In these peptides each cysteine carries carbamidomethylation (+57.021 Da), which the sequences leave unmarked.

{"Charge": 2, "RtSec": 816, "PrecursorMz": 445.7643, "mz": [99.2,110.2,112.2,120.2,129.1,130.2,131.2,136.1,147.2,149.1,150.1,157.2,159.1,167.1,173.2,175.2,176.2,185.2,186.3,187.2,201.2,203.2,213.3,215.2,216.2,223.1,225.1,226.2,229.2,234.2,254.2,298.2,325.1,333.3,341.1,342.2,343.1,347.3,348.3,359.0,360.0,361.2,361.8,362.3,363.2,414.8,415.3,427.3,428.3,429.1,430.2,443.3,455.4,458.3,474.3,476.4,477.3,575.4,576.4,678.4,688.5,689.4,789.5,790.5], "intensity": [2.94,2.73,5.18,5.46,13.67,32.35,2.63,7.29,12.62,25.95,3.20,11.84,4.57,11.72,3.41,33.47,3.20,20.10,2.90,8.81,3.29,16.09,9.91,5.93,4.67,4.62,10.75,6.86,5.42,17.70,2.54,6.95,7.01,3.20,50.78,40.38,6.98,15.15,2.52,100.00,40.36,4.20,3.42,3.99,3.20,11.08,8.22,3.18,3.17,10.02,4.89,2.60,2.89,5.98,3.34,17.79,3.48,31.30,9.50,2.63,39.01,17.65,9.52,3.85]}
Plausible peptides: {"TTLVEISK": "near certain, 99%"}
Monoisotopic mass: 889.5120 Da | Precursor error: +2.2 ppm | Bond coverage: 7 of 7 | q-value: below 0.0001 | Protein match: Protein GrpE (Nmar_0095, A9A134) | Residues: 176-183 | Residues the ladder does not order: none
Peak assignments:
y1-18	129.1
y1-17	130.2
y1	147.2
a2	175.2
b2-18	185.2
b2	203.2
y2	234.2
b3-18	298.2
y3	347.3
b4	415.3
y4-18	458.3
y4	476.4
y4 13C	477.3
y5	575.4
y5 13C	576.4
y6	688.5
y6 13C	689.4
y7	789.5
y7 13C	790.5

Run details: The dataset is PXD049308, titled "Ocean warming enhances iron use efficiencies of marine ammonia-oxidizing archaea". Sample organism: Nitrosopumilus maritimus SCM1. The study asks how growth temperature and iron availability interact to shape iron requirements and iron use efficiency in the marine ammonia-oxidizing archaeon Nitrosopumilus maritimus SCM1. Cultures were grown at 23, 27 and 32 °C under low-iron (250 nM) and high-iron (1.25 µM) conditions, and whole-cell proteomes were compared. The peptides come from proteins digested with trypsin. Analysis was carried out on Orbitrap Fusion. Fragment tolerance: 0.5 m/z.